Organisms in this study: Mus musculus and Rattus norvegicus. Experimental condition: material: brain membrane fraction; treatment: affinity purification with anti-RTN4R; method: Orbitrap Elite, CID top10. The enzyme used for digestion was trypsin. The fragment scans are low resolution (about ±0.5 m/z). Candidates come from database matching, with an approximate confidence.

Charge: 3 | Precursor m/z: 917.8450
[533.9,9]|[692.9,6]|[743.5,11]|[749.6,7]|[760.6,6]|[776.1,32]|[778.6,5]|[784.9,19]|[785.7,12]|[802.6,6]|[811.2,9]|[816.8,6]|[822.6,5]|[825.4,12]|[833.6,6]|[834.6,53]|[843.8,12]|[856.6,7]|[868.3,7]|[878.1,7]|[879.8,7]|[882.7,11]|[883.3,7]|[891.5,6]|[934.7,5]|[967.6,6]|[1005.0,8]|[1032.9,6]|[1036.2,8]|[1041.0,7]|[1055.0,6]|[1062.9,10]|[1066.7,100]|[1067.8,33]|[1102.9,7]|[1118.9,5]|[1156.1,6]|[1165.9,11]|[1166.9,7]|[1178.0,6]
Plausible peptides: no reliable match
Observed mass: 2750.513 Da